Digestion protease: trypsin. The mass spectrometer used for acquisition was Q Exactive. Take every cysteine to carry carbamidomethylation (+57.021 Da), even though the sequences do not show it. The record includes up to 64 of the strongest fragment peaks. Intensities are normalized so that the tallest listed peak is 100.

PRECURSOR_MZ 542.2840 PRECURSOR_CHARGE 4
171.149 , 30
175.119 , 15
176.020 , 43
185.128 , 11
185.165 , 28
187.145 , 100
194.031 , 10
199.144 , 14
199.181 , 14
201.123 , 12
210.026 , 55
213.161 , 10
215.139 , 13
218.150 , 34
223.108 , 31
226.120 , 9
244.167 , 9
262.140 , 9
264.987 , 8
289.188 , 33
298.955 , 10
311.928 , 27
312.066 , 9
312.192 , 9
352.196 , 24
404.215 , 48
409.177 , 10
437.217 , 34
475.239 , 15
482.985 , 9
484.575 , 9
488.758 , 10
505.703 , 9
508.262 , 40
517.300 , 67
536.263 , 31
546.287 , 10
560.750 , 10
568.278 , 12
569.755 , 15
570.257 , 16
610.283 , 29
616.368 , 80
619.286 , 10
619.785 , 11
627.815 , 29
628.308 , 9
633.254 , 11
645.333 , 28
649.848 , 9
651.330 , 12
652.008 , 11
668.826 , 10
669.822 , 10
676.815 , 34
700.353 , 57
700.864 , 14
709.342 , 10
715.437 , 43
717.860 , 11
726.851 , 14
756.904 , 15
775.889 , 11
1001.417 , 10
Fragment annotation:
| m/z | ion |
|---|---|
| 187.145 | a2 |
| 201.123 | y2-NH3 |
| 215.139 | b2 |
| 218.150 | y2 |
| 289.188 | y3 |
| 352.196 | b3 |
| 404.215 | y4 |
| 484.575 | b13 3+ |
| 517.300 | y5 |
| 568.278 | b5 |
| 616.368 | y6 |
| 651.330 | y18 3+ |
| 676.815 | b12 2+ |
| 715.437 | y7 |
| 775.889 | b14 2+ |
Putative IDs:
* TLHTDEGAHFDKVVVLDAAK | 99%
Mods: none
Chemical formula: C96H152N26O31
Intensity explained: 38%
Bonds covered: 10 of 19
Precursor neutral mass: 2165.107 Da
Stretches of unproven order: T1-L2, T4-D5, E6-K12, A19-K20